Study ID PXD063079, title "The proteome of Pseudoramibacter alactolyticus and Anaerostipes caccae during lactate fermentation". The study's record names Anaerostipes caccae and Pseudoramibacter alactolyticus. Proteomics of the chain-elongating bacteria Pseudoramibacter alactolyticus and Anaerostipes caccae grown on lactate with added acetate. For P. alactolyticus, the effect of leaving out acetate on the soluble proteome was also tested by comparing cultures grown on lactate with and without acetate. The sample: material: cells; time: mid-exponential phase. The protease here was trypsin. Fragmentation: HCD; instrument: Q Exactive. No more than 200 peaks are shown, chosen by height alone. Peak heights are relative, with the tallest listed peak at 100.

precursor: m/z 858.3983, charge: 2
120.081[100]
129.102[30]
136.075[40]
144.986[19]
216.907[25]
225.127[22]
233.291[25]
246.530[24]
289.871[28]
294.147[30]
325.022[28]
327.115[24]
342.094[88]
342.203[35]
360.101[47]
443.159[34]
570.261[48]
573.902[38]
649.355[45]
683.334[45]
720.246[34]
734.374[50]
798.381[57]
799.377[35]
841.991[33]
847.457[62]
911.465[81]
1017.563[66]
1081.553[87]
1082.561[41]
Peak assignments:
120.08: Imm-F
129.10: y1-H2O
294.15: y2
342.09: b3-H2O
342.20: int(IID)
360.10: b3
570.26: y4
683.33: y5
734.37: y6-CH4SO
798.38: y6
799.38: y6+i
847.46: y7-CH4SO
911.47: y7
1017.56: y9-CH4SO
1081.55: y9
1082.56: y9+i
Possible identities:
* EDDFQGIIDLFEM[Oxidation]K (0.99)
Formula: C76H114N16O27S
Monoisotopic mass: 1714.7760 Da
Matched intensity: 68%
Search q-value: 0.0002
Measured neutral mass: 1714.782 Da
Residues whose order the peaks leave open: E1-D3, F4-Q5, G6-I7, F11-E12, M13-K14